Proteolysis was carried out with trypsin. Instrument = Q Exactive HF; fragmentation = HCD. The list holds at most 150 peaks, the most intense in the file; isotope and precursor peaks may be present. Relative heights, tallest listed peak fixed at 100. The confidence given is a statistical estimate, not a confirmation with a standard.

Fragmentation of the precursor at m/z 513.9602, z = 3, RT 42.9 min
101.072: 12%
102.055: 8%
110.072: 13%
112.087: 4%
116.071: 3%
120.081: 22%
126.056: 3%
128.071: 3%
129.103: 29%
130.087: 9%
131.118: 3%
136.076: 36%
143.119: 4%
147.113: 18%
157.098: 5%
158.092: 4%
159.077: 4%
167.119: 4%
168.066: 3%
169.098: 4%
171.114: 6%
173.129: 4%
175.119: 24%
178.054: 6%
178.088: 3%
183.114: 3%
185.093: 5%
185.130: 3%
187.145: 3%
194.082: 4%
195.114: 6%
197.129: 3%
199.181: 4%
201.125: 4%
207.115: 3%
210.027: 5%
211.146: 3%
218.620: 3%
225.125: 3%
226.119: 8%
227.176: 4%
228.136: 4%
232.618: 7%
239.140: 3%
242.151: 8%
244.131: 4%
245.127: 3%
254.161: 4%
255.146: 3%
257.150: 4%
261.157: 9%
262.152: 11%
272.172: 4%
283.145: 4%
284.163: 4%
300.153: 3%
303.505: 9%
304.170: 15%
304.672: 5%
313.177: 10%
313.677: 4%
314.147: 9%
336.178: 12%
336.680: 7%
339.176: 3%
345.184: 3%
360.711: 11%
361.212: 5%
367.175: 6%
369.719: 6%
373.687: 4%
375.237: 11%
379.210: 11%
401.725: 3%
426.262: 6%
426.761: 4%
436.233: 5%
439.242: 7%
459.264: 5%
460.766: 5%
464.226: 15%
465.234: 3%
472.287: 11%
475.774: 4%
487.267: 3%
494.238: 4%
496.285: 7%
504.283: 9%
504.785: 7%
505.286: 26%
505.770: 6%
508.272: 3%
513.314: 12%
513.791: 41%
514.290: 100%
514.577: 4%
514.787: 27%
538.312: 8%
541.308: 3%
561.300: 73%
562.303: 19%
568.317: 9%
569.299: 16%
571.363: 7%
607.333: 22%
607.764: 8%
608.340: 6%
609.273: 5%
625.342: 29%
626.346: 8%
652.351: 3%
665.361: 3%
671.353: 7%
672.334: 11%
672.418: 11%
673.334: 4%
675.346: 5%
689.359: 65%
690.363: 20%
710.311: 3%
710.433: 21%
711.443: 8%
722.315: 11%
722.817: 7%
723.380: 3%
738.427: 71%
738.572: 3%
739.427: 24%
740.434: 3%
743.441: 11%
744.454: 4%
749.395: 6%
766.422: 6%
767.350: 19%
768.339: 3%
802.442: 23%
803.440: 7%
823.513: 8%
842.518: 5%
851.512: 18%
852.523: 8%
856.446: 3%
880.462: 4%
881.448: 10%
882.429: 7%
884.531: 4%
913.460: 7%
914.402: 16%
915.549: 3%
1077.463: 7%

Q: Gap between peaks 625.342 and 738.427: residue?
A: Peak-to-peak difference 113.085; matches leucine or isoleucine (L/I), residue mass 113.084.

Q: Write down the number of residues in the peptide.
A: The peptide has 14 residues.

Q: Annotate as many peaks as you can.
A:
m/z 101.072: immonium Q
m/z 102.055: immonium E
m/z 112.087: immonium R-NH3
m/z 158.092: y1-NH3
m/z 173.129: int SL-CO
m/z 175.119: y1
m/z 183.114: int SL-H2O
m/z 199.181: int LI-CO
m/z 201.125: int SL
m/z 227.176: int LI
m/z 228.136: int QV
m/z 242.151: int IQ
m/z 244.131: y4-NH3++
m/z 245.127: y2-NH3
m/z 254.161: b2
m/z 262.152: y2
m/z 304.170: b6-H2O++
m/z 304.672: b6-H2O++ isotope
m/z 313.177: b6++
m/z 313.677: b6++ isotope
m/z 336.178: y6-H2O++
m/z 336.680: y6-H2O++ isotope
m/z 345.184: y6++
m/z 360.711: b7-H2O++
m/z 361.212: b7-H2O++ isotope
m/z 369.719: b7++
m/z 375.237: y3
m/z 401.725: y7++
m/z 426.262: b8++
m/z 426.761: b8++ isotope
m/z 439.242: b4
m/z 504.283: y4
m/z 538.312: b5
m/z 561.300: y5
m/z 562.303: y5 isotope
m/z 607.333: b6-H2O
m/z 608.340: b6-H2O isotope
m/z 625.342: b6
m/z 626.346: b6 isotope
m/z 671.353: y6-H2O
m/z 672.334: y6-NH3
m/z 673.334: y6-NH3 isotope
m/z 689.359: y6
m/z 690.363: y6 isotope
m/z 710.433: a7
m/z 738.427: b7
m/z 739.427: b7 isotope
m/z 740.434: b7 2nd isotope
m/z 802.442: y7
m/z 803.440: y7 isotope
m/z 823.513: a8
m/z 851.512: b8

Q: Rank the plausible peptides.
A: RPGQVSLIQGELSR
How sure: confident

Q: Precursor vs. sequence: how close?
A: With a calculated m/z of 513.9582, the error comes to +3.8 ppm.

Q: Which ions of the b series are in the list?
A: b2, b4, b5, b6, b7 and b8.

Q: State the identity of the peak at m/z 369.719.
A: The peak at m/z 369.719 comes from b7++, that is, the first 7 residues (RPGQVSL), charge 2+.

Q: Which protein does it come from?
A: MerR family glutamine synthetase transcriptional repressor (DFP98_10979, A0A3D9JTT4, Cohnella phaseoli), residues 119 to 132; it is shared, with other genes numbering 1.